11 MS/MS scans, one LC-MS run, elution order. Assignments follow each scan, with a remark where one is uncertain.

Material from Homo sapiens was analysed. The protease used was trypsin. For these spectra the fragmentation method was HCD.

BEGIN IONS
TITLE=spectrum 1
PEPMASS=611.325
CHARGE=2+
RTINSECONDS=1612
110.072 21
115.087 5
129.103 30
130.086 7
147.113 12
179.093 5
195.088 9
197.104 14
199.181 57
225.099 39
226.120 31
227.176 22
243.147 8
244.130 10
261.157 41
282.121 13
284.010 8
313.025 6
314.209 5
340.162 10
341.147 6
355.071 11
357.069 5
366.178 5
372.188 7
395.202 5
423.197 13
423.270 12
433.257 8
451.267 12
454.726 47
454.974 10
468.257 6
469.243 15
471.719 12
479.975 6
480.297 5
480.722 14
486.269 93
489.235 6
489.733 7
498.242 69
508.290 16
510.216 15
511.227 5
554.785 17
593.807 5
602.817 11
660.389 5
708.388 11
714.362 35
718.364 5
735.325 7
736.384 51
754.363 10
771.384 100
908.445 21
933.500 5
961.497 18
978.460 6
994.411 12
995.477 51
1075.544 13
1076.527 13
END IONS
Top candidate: LISHGPMPQNK
Chance of being right: 99%
Peaks accounted for:
mz,ion
771.384,y(7)+
486.269,y(4)+
498.242,y(9)++
199.181,a(2)+
995.477,y(9)+
736.384,b(7)+
454.726,y(8)++
261.157,y(2)+
225.099,int. SH
714.362,y(6)+
226.120,int. PQ
129.103,y(1)-H2O+
227.176,b(2)+
110.072,immonium H
908.445,y(8)+
961.497,b(9)+
554.785,y(10)++
508.290,b(5)+
469.243,y(4)-NH3+
197.104,int. SH-CO
282.121,int. SHG
1075.544,b(10)+
451.267,b(4)+
423.270,a(4)+
147.113,y(1)+
708.388,a(7)+
602.817,p-NH3++
340.162,int. PQN
754.363,y(7)-NH3+
244.130,y(2)-NH3+
195.088,int. HG
433.257,b(4)-H2O+
243.147,y(2)-H2O+
130.086,y(1)-NH3+
372.188,y(3)-NH3+
489.733,y(9)-NH3++
489.235,y(9)-H2O++
468.257,y(4)-H2O+
480.297,a(5)+
395.202,int. ISHG
933.500,a(9)+
314.209,b(3)+

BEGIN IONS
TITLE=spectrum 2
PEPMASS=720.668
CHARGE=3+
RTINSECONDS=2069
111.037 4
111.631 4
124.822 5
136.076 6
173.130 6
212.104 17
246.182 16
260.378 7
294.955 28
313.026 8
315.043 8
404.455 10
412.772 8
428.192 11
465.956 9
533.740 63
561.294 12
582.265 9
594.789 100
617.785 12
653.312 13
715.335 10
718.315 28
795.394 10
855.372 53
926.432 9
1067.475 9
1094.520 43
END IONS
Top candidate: GPYREDHPNPAMAYAN(+0.98)EVK
Chance of being right: 90%
Peaks accounted for:
mz,ion
533.740,b(9)++
855.372,b(7)+
1094.520,y(10)+
718.315,b(6)+
212.104,int. PN
246.182,y(2)+
653.312,y(12)++
617.785,b(11)++
561.294,y(5)+
428.192,b(7)++
795.394,y(7)+
926.432,y(8)+
582.265,b(10)++
136.076,immonium Y

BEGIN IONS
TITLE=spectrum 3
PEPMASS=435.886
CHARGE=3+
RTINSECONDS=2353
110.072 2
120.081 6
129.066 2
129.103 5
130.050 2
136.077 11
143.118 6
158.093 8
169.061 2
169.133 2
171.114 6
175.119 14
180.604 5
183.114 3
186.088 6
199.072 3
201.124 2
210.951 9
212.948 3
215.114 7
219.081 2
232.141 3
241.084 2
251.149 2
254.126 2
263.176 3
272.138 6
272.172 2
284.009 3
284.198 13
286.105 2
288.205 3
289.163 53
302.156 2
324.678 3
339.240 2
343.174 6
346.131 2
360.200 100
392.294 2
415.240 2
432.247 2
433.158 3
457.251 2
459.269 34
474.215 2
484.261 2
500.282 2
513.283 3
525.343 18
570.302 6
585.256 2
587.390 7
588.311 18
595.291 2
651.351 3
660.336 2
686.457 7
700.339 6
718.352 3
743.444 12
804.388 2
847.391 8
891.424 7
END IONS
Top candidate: LGIMSSEEVAGGR
Chance of being right: 90%
Peaks accounted for:
mz,ion
360.200,y(4)+
289.163,y(3)+
459.269,y(5)+
588.311,y(6)+
175.119,y(1)+
284.198,b(3)+
847.391,b(8)+
158.093,y(1)-NH3+
891.424,y(9)+
215.114,y(2)-NH3+
570.302,y(6)-H2O+
272.138,y(3)-NH3+
171.114,b(2)+
343.174,y(4)-NH3+
186.088,int. AGG
143.118,a(2)+
700.339,b(7)-H2O+
180.604,y(4)++
718.352,b(7)+
232.141,y(2)+
433.158,int. SSEE
302.156,int. GIM
415.240,b(4)+
804.388,y(8)+
484.261,b(5)-H2O+
219.081,int. MS
129.066,int. AG

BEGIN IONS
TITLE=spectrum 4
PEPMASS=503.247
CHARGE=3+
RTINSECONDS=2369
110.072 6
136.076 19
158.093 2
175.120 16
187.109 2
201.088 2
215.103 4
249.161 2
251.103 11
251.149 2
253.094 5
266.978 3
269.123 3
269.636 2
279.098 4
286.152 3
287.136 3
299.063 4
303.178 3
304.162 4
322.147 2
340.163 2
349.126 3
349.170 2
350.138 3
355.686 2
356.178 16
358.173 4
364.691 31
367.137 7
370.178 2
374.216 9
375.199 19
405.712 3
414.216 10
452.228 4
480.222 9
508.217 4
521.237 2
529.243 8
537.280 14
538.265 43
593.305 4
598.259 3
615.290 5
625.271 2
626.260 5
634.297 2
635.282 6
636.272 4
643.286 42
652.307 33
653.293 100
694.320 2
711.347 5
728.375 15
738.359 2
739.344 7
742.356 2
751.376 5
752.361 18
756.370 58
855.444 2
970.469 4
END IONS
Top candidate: YLHDNIVDYAQ(+0.98)R
Chance of being right: 99%
Peaks accounted for:
mz,ion
653.293,y(5)+
756.370,b(6)+
538.265,y(4)+
643.286,b(5)+
136.076,immonium Y
375.199,y(3)+
752.361,y(6)+
175.120,y(1)+
728.375,a(6)+
251.103,int. DY-CO
414.216,b(3)+
480.222,int. LHDN
529.243,b(4)+
367.137,int. HDN
739.344,b(6)-NH3+
110.072,immonium H
635.282,y(5)-H2O+
615.290,a(5)+
253.094,int. HD
626.260,b(5)-NH3+
215.103,int. VD
279.098,int. DY
304.162,y(2)+
970.469,b(8)+
358.173,y(3)-NH3+
287.136,y(2)-NH3+
350.138,int. DYA
286.152,y(2)-H2O+
322.147,b(5)++
521.237,y(4)-NH3+
269.636,y(4)++
738.359,b(6)-H2O+
158.093,y(1)-NH3+
855.444,b(7)+
625.271,b(5)-H2O+
201.088,int. AQ(+0.98)
249.161,a(2)+
187.109,int. VD-CO
370.178,b(6)-NH3++

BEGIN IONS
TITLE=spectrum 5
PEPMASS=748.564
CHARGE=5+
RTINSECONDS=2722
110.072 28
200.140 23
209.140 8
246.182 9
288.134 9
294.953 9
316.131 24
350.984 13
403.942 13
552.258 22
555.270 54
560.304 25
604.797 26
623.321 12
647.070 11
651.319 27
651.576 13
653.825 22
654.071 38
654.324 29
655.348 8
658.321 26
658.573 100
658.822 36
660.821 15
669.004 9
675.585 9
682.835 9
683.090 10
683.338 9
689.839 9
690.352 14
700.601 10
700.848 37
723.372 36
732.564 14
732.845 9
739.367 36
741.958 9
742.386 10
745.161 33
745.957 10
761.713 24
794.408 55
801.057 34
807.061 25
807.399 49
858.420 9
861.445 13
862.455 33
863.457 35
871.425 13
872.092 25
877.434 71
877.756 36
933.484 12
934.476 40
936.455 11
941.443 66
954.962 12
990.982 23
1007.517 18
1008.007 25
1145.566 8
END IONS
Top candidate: EWVHVAPLPDTYRGPYREDHPNPAM(+15.99)AYANEVK
Chance of being right: 90%
Peaks accounted for:
mz,ion
877.434,b(22)+++
941.443,y(8)+
794.408,y(7)+
555.270,y(10)++
807.399,b(20)+++ iso1
723.372,y(6)+
745.161,p-NH3^5
110.072,immonium H
651.319,b(5)+
807.061,b(20)+++
560.304,y(5)+
316.131,b(2)+
552.258,b(4)+
660.821,y(12)++
623.321,b(11)++
288.134,a(2)+
246.182,y(2)+

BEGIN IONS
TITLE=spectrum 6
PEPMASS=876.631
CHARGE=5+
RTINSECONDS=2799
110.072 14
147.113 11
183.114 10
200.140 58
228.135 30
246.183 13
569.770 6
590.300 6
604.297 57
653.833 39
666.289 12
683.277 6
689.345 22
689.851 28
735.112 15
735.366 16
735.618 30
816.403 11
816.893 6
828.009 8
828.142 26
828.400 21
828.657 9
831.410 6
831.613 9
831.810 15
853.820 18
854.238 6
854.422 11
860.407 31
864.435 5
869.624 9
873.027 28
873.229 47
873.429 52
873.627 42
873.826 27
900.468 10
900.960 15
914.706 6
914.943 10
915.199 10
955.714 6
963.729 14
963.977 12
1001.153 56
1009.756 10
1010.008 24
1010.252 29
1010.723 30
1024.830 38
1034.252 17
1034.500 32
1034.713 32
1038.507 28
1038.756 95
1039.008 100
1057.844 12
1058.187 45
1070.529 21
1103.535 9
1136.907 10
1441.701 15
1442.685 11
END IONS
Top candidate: NLDGQKEWVHVAPLPDTYRGPYREDHPNPAMAYANEVK picked at isotope +1
Chance of being right: 80%
Peaks accounted for:
mz,ion
200.140,a(2)+
604.297,b(10)++
1001.153,y(26)+++
873.429,p-NH3^5 iso2
873.229,p-NH3^5 iso1
1058.187,b(27)+++ iso1
873.627,p-NH3^5 iso3
653.833,b(11)++
1024.830,y(27)+++
860.407,y(22)+++
228.135,b(2)+
873.027,p-NH3^5
689.851,b(12)++ iso1
689.345,b(12)++
1070.529,b(9)+
1441.701,y(13)+
110.072,immonium H
246.183,y(2)+
1057.844,b(27)+++
147.113,y(1)+
900.468,b(16)++
1103.535,y(29)+++

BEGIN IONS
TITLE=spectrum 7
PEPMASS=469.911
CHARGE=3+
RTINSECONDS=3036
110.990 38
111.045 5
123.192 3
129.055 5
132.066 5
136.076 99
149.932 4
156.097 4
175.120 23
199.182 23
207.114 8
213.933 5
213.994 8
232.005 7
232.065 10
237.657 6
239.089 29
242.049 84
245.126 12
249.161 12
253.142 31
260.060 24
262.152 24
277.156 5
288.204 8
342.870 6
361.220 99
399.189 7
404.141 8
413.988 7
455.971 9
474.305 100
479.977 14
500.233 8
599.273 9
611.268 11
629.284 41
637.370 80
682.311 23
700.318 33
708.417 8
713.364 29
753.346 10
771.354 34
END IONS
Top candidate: TPATEEAAYLVSR
Chance of being right: 99%
Peaks accounted for:
mz,ion
474.305,y(4)+
136.076,immonium Y
361.220,y(3)+
637.370,y(5)+
629.284,b(6)+
771.354,b(8)+
700.318,b(7)+
262.152,y(2)+
175.120,y(1)+
682.311,b(7)-H2O+
245.126,y(2)-NH3+
249.161,int. YL-CO
611.268,b(6)-H2O+
753.346,b(8)-H2O+
599.273,int. PATEEA
500.233,b(5)+
399.189,int. PATE
237.657,y(4)++
277.156,int. YL

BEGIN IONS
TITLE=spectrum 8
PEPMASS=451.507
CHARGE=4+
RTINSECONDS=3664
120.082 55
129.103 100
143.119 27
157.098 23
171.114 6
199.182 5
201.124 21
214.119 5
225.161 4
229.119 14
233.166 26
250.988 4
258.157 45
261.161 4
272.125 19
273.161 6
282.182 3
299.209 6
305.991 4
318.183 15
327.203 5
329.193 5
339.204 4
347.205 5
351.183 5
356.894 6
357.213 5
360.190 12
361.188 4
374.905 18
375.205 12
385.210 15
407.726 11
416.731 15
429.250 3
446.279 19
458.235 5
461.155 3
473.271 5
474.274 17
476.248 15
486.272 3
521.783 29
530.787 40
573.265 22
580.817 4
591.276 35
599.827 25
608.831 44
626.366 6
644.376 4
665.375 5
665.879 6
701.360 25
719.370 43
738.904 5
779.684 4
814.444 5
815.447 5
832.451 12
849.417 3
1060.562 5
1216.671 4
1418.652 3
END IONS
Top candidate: GVGLFIGVDLIKDEATR
Chance of being right: 99%
Peaks accounted for:
mz,ion
129.103,a(2)+
120.082,immonium F
258.157,y(2)-H2O+
608.831,y(11)++
719.370,y(6)+
530.787,y(9)++
591.276,y(5)+
521.783,y(9)-H2O++
143.119,int. GL-CO
233.166,int. LF-CO
701.360,y(6)-H2O+
599.827,y(11)-H2O++
157.098,b(2)+
573.265,y(5)-H2O+
201.124,int. DL-CO
446.279,a(5)+
272.125,int. GVD
474.274,b(5)+
476.248,y(4)+
385.210,int. IGVD
416.731,y(7)++
318.183,int. GLF
229.119,int. DL
360.190,y(6)++
832.451,y(7)+
407.726,y(7)-H2O++
299.209,a(4)+
626.366,b(7)-H2O+
171.114,int. GL
665.879,y(12)++ iso1
347.205,y(3)+
1060.562,y(9)+
351.183,y(6)-H2O++
473.271,y(8)++
458.235,y(4)-H2O+
214.119,b(3)+
738.904,y(13)++
329.193,y(3)-H2O+
815.447,y(15)-NH3++
814.444,y(7)-H2O+
357.213,int. IKD
665.375,y(12)++
327.203,b(4)+
1216.671,y(11)+
261.161,int. LF
644.376,b(7)+

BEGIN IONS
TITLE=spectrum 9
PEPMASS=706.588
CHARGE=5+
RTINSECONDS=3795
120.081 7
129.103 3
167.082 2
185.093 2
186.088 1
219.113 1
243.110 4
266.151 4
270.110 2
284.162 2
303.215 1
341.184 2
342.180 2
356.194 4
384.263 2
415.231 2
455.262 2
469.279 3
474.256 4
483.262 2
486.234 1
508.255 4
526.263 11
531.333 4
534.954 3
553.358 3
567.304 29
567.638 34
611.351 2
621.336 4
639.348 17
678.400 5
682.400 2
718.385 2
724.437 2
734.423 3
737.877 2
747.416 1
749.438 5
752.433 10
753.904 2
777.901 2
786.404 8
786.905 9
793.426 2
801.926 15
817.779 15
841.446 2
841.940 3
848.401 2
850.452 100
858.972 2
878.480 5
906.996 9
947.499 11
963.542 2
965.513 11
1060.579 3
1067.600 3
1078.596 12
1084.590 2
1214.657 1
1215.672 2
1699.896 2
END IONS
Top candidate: KIAAFFAESLPSVGGQIIPPAGYFSQVAEHIRK
Chance of being right: 99%
Peaks accounted for:
mz,ion
850.452,y(15)++
567.638,y(15)+++ iso1
567.304,y(15)+++
801.926,y(14)++
817.779,y(23)+++
1078.596,b(10)+
526.263,int. PSVGGQ
965.513,b(9)+
947.499,b(9)-H2O+
906.996,y(16)++
120.081,immonium F
678.400,b(6)+
878.480,b(8)+
749.438,b(7)+
474.256,b(9)-H2O++
531.333,b(5)+
266.151,int. PPA
356.194,int. GGQI
243.110,int. GGQ
553.358,y(4)+
1060.579,b(10)-H2O+
129.103,y(1)-H2O+
841.940,y(15)-NH3++
534.954,y(14)+++
1067.600,y(9)+
483.262,b(9)++
185.093,int. PS
1084.590,y(20)++
963.542,y(17)++
841.446,y(15)-H2O++
793.426,b(16)-H2O++
384.263,b(4)+
341.184,int. PSVG
858.972,b(17)++
342.180,int. VGGQ
682.400,y(5)+
167.082,int. PS-H2O
1699.896,y(15)+
284.162,int. PSV
303.215,y(2)+
186.088,int. GQ
219.113,int. AF
486.234,int. PPAGY

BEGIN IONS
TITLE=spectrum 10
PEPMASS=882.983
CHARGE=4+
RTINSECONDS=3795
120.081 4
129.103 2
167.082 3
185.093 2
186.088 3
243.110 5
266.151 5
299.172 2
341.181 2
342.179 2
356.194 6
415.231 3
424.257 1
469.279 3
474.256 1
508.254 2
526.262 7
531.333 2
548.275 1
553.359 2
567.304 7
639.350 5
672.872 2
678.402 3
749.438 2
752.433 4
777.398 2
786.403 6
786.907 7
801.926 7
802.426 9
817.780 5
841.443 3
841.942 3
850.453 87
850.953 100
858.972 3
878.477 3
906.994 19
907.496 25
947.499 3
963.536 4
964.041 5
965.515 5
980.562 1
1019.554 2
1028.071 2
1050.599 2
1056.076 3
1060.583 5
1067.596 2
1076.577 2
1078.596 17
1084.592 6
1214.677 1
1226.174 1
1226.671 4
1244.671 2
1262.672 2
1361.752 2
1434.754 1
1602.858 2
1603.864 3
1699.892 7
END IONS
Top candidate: KIAAFFAESLPSVGGQIIPPAGYFSQVAEHIRK
Chance of being right: 99%
Peaks accounted for:
mz,ion
850.953,y(15)++ iso1
850.453,y(15)++
907.496,y(16)++ iso1
906.994,y(16)++
1078.596,b(10)+
802.426,b(16)++
567.304,y(15)+++
526.262,int. PSVGGQ
1699.892,y(15)+
801.926,y(14)++
1084.592,y(20)++
356.194,int. GGQI
964.041,b(19)++
243.110,int. GGQ
1060.583,b(10)-H2O+
965.515,b(9)+
266.151,int. PPA
817.780,y(23)+++
963.536,y(17)++
120.081,immonium F
841.942,y(15)-NH3++
1603.864,b(16)+
947.499,b(9)-H2O+
167.082,int. PS-H2O
878.477,b(8)+
186.088,int. GQ
678.402,b(6)+
1056.076,y(19)++
841.443,y(15)-H2O++
858.972,b(17)++
299.172,int. GQI
553.359,y(4)+
1602.858,y(14)+
531.333,b(5)+
129.103,y(1)-H2O+
749.438,b(7)+
341.181,int. PSVG
1067.596,y(9)+
342.179,int. VGGQ
1361.752,b(13)+
185.093,int. PS
1262.672,b(12)+
1244.671,b(12)-H2O+
672.872,b(13)-NH3++
1050.599,a(10)+
1214.677,y(10)+
474.256,b(9)-H2O++
1226.174,y(23)++
980.562,y(8)+
1434.754,y(12)+

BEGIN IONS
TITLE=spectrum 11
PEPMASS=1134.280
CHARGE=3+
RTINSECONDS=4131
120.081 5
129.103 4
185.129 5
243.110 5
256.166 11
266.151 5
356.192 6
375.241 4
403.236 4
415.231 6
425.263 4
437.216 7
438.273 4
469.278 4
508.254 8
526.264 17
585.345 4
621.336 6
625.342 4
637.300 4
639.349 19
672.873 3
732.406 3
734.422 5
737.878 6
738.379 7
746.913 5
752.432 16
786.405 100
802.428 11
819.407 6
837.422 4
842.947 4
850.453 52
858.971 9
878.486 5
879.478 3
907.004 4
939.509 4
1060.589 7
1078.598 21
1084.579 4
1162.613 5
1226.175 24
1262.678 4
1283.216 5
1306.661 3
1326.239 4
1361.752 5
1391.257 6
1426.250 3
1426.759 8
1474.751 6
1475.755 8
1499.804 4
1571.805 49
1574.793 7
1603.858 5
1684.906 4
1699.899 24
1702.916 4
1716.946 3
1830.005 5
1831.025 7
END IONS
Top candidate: KIAAFFAESLPSVGGQIIPPAGYFSQVAEHIR
Chance of being right: 90%
Peaks accounted for:
mz,ion
786.405,y(14)++
850.453,b(17)-NH3++
1571.805,y(14)+
1699.899,b(17)-NH3+
1078.598,b(10)+
526.264,int. PSVGGQ
802.428,b(16)++
256.166,int. IAA
858.971,b(17)++
1426.759,y(27)-H2O++
1475.755,y(13)+ iso1
1060.589,b(10)-H2O+
738.379,y(13)++ iso1
437.216,int. VAEH
1474.751,y(13)+
737.878,y(13)++
356.192,int. GGQI
120.081,immonium F
243.110,int. GGQ
1830.005,b(18)+
185.129,int. IA
1603.858,b(16)+
1361.752,b(13)+
266.151,int. PPA
878.486,b(8)+
842.947,y(15)++
907.004,b(18)-NH3++
939.509,y(8)+
403.236,int. IAAF
425.263,y(3)+
1262.678,b(12)+
625.342,y(5)+
1684.906,y(15)+
1716.946,b(17)+
732.406,b(7)-NH3+
1306.661,y(11)+
672.873,b(13)-NH3++